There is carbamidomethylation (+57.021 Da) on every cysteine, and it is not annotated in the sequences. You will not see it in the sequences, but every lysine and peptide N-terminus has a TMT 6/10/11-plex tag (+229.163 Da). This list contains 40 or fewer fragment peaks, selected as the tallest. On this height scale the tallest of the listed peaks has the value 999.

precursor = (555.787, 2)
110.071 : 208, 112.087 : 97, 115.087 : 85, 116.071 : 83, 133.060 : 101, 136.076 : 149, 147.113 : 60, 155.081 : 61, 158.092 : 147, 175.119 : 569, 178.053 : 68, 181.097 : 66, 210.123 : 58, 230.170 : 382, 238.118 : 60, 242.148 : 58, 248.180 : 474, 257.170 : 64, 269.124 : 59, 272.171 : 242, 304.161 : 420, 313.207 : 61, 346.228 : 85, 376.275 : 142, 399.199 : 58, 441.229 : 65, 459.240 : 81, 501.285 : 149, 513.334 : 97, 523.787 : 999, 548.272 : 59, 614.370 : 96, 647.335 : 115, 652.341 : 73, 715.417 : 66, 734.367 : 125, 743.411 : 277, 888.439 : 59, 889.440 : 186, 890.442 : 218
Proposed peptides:
- M(ox)STIEER (high)
Elemental formula: C42[13C]4H80N11[15N]O17S
Calculated monoisotopic mass: 1109.5590 Da
Explained intensity: 52%
Assigned peaks:
110.071 : 208 (unknown), 112.087 : 97 (Imm-R-17), 115.087 : 85 (unknown), 116.071 : 83 (unknown), 133.060 : 101 (unknown), 136.076 : 149 (unknown), 147.113 : 60 (unknown), 155.081 : 61 (unknown), 158.092 : 147 (y(1)-17), 175.119 : 569 (y(1)), 178.053 : 68 (unknown), 181.097 : 66 (unknown), 210.123 : 58 (unknown), 230.170 : 382 (cleaved tag), 238.118 : 60 (unknown), 242.148 : 58 (unknown), 248.180 : 474 (unknown), 257.170 : 64 (unknown), 269.124 : 59 (unknown), 272.171 : 242 (unknown), 304.161 : 420 (y(2)), 313.207 : 61 (unknown), 346.228 : 85 (unknown), 376.275 : 142 (unknown), 399.199 : 58 (unknown), 441.229 : 65 (unknown), 459.240 : 81 (unknown), 501.285 : 149 (b(3)-64), 513.334 : 97 (unknown), 523.787 : 999 (precursor-64^2), 548.272 : 59 (unknown), 614.370 : 96 (b(4)-64), 647.335 : 115 (y(5)), 652.341 : 73 (unknown), 715.417 : 66 (unknown), 734.367 : 125 (y(6)), 743.411 : 277 (b(5)-64), 888.439 : 59 (unknown), 889.440 : 186 (unknown), 890.442 : 218 (unknown)

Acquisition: Enzymatic digestion was performed using trypsin.